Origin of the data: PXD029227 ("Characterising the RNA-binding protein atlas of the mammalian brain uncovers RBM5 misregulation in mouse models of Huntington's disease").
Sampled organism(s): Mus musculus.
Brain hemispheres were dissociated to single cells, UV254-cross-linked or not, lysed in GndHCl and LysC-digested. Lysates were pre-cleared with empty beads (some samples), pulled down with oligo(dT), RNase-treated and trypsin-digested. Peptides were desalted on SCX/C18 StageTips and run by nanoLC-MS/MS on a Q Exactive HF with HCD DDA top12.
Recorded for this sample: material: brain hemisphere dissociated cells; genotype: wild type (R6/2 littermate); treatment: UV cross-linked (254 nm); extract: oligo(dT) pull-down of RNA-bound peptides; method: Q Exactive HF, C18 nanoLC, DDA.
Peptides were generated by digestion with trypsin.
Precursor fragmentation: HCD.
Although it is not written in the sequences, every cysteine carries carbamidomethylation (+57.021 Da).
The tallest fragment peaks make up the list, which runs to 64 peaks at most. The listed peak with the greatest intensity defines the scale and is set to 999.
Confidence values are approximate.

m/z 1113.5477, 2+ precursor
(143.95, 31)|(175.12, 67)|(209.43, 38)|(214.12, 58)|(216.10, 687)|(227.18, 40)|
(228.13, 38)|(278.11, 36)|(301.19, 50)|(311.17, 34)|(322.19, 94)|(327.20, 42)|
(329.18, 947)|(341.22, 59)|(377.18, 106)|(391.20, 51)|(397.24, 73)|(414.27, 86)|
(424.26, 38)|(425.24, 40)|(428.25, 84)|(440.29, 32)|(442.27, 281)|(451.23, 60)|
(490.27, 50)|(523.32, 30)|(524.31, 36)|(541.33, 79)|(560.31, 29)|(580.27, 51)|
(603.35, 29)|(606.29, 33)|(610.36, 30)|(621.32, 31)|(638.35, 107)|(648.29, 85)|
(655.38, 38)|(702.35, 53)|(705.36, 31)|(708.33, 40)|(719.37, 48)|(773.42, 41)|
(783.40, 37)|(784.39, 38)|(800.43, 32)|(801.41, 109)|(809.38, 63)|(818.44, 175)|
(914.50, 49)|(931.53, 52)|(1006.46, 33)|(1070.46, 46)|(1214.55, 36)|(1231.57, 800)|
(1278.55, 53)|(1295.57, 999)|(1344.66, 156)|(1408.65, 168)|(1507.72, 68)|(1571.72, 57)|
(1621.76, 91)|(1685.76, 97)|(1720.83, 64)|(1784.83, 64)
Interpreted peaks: 175.12 is y1 +R | 322.19 is y2 +F | 451.23 is y3 +E | 580.27 is y4 +E | 708.33 is y5 +Q | 809.38 is y6 +T | 1070.46 is y8 +NM[Oxidation] | 1295.57 is y10 +PQ | 648.29 is y10++ | 1408.65 is y11 +L | 1571.72 is y12 +Y | 1685.76 is y13 +N | 1784.83 is y14 +V | 216.10 is b2 +TN | 329.18 is b3 +L | 442.27 is b4 +I | 541.33 is b5 +V | 655.38 is b6 +N | 818.44 is b7 +Y | 931.53 is b8 +L | 1006.46 is y8-CH4SO | 1231.57 is y10-CH4SO | 1278.55 is y10-NH3 | 1344.66 is y11-CH4SO | 1507.72 is y12-CH4SO | 1621.76 is y13-CH4SO | 1720.83 is y14-CH4SO | 311.17 is b3-H2O | 424.26 is b4-H2O | 425.24 is b4-NH3 | 523.32 is b5-H2O | 524.31 is b5-NH3 | 638.35 is b6-NH3 | 800.43 is b7-H2O | 801.41 is b7-NH3 | 914.50 is b8-NH3 | 301.19 is a3 | 414.27 is a4 | 214.12 is internal VN | 227.18 is internal LI | 228.13 is internal NL | 278.11 is internal NY | 327.20 is internal IVN | 341.22 is internal NLI | 377.18 is internal VNY | 391.20 is internal NYL | 440.29 is internal NLIV | 490.27 is internal IVNY
Best hit: TNLIVNYLPQNM[Oxidation]TQEEFR (99%)
PTMs: oxidation on M12; Molecular formula: C97H152N26O32S; Calculated mass: 2225.0787 Da; Precursor error: +1.0 ppm; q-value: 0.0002; Protein's organism: Mus musculus; Measured neutral mass: 2225.081 Da; Residues the ladder does not order: T1-N2, P9-Q10, N11-M12